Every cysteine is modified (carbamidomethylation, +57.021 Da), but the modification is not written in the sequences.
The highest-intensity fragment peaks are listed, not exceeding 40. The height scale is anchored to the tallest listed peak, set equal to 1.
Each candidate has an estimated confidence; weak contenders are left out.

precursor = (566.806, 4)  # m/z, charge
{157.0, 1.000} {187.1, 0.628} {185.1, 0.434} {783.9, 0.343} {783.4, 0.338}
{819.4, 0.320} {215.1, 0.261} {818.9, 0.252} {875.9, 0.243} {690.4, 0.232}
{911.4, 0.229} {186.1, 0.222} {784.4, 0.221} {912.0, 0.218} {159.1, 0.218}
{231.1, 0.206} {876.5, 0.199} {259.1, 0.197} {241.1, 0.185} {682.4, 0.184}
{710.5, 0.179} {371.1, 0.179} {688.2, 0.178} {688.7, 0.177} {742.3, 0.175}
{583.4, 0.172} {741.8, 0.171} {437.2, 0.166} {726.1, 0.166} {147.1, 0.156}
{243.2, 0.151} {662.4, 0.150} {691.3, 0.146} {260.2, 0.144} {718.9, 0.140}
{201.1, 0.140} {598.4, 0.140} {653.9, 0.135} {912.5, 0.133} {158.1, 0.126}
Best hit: not identified
Precursor neutral mass: 2263.195 Da

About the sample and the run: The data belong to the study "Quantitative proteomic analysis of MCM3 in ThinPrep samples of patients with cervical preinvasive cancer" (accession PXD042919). Source species: Homo sapiens. Conditions of this sample: material: cervical cytology cells (ThinPrep liquid-based sample); method: Orbitrap Fusion, DDA. Digest: trypsin. Fragments were measured at unit resolution, so match them within 0.5 m/z.